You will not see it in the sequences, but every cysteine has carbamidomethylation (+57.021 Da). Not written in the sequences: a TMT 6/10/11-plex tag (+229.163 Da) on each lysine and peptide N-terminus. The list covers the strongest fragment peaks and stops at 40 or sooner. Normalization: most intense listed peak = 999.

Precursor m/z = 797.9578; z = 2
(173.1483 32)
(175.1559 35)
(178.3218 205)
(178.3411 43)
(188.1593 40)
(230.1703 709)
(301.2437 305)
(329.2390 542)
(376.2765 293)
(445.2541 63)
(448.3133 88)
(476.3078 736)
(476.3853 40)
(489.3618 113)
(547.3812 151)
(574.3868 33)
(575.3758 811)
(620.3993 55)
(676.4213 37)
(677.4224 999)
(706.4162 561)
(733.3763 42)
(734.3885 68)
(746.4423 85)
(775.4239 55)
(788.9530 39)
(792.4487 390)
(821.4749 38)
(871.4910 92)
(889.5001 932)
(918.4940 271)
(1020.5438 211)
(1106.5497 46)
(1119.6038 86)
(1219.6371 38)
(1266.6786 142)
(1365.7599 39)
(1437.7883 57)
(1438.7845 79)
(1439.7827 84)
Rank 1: VFVMPN[+0.9840]GMLK - 99%
PTMs: deamidation on N6
Chemical formula: C68[13C]8H125N13[15N]2O17S2
Theoretical neutral mass: 1593.9028 Da
Precursor error: -1.1 ppm
Intensity explained: 88%
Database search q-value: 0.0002
Source protein: Proteasome activator complex subunit 3 (PSME3, P61289)
Species: Homo sapiens
Observed mass: 1593.901 Da
Order not shown by the fragments: none
Fragment ions: 376.2765 = y1 | 489.3618 = y2 | 620.3993 = y3 | 677.4224 = y4 | 792.4487 = y5 | 889.5001 = y6 | 445.2541 = y6^2+ | 1020.5438 = y7 | 1119.6038 = y8 | 1266.6786 = y9 | 329.2390 = b1 | 476.3078 = b2 | 575.3758 = b3 | 706.4162 = b4 | 918.4940 = b6 | 1106.5497 = b8 | 1219.6371 = b9 | 775.4239 = y5-17 | 301.2437 = a1 | 448.3133 = a2 | 547.3812 = a3 | 788.9530 = p-18^2+ | 230.1703 = intact tag

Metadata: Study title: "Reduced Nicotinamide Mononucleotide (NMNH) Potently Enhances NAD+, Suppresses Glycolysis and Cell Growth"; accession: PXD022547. Sample: Homo sapiens. Sample details: material: cultured cells. The protease here was trypsin. Recorded with HCD fragmentation (instrument: Orbitrap Fusion Lumos).